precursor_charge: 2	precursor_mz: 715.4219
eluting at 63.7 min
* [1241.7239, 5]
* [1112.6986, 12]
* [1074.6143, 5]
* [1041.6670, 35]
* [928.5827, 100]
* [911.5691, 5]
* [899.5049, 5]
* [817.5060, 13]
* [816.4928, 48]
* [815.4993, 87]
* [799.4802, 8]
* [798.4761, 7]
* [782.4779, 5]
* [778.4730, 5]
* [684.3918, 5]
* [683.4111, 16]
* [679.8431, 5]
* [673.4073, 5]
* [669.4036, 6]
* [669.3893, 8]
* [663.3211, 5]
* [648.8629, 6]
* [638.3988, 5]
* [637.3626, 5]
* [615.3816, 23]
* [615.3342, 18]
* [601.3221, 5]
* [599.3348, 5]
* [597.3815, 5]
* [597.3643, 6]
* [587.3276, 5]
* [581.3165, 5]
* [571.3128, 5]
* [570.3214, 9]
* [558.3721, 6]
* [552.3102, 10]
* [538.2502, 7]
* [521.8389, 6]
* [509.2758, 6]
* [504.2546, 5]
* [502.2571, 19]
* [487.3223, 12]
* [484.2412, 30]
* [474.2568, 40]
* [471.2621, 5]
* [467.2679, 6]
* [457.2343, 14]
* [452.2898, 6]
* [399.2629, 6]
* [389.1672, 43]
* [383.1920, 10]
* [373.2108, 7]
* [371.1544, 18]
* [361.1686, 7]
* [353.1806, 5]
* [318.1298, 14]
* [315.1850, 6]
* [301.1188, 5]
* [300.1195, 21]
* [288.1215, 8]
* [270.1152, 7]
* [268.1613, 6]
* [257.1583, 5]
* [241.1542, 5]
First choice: TSEALLVTQQLVK (0.99)
Modified residues: none
Theoretical neutral mass: 1428.8188 Da
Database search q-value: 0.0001
Protein's organism: Homo sapiens
Peaks accounted for:
487.3223	y(4)+
615.3816	y(5)+ +Q
815.4993	y(7)+ +VT
928.5827	y(8)+ +L
1041.6670	y(9)+ +L
1112.6986	y(10)+ +A
318.1298	b(3)+ +TSE
389.1672	b(4)+ +A
615.3342	b(6)+ +LL
798.4761	y(7)-NH3+
300.1195	b(3)-H2O+
371.1544	b(4)-H2O+
484.2412	b(5)-H2O+
288.1215	internal SEA

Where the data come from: Species sampled: Homo sapiens. Experimental condition: material: cerebral cortex; clinical group: Alzheimer disease; extract: sarkosyl-insoluble fraction. Protease for the digest: trypsin. Acquisition was done on timsTOF Pro.